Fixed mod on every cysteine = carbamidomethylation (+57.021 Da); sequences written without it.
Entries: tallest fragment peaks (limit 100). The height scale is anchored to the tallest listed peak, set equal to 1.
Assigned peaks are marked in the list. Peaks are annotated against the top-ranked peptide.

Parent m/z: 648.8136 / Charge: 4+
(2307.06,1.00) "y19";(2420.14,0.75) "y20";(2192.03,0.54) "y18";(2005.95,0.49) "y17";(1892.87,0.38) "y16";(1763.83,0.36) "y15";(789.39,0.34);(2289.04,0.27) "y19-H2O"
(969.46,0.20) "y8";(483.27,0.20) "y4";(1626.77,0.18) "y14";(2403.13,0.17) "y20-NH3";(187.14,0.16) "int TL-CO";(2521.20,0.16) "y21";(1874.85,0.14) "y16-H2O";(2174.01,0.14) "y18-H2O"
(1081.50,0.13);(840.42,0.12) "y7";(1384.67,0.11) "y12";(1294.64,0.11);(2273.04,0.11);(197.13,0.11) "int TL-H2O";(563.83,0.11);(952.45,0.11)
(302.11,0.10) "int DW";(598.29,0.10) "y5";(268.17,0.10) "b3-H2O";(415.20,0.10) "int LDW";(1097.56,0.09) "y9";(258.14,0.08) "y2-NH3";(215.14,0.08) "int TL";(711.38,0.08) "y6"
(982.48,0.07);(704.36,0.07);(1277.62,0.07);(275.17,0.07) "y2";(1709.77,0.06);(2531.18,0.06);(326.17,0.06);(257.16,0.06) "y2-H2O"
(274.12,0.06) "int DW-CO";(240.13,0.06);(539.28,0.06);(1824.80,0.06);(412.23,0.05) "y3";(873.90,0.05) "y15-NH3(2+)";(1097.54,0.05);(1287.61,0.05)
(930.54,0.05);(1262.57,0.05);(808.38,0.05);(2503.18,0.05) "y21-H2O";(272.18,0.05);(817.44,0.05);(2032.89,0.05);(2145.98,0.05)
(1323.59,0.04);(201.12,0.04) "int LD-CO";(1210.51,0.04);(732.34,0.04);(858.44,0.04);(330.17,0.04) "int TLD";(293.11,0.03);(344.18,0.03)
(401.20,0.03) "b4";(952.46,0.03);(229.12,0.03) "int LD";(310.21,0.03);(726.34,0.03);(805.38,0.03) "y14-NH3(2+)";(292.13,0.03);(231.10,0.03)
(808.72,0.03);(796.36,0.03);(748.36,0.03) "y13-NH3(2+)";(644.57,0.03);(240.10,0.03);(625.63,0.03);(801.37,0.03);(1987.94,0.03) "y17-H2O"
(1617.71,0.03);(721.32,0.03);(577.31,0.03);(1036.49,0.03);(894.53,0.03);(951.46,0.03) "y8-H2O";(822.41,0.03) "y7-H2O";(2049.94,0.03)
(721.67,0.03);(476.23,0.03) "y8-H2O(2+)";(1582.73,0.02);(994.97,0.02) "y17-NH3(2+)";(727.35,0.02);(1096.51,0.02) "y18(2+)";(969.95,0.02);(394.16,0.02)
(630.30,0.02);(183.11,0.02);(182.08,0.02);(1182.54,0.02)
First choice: ATLDWLEHNQSAEKEEIDAHQK
Confidence: 99%
Mods: none | Molecular formula: C111H170N32O40 | Theoretical neutral mass: 2591.2252 Da | Mass error: +0.0 ppm | Intensity explained: 71% | Cleavages seen: 17 of 21 | Protein: Heat shock protein 70 (NEMVEDRAFT_v1g195315, A7T144) | Protein positions: 577-598 | Taxon: Nematostella vectensis | Measured neutral mass: 2591.225 Da | Stretches of unproven order: N9-Q10, S11-E13, Q21-K22

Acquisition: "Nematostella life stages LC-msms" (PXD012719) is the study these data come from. The sample is from Nematostella vectensis. Eggs dejellied with cysteine; lysis in 8 M urea/ammonium bicarbonate, DTT/iodoacetamide, trypsin digestion, C18 StageTip desalting; nanoUHPLC 180-min gradient on 50 cm PepMap C18, Q Exactive Plus, data-dependent top-15 HCD. Protease used: trypsin. Multiply charged fragments may be listed at their singly charged m/z, since the data were charge-deconvoluted.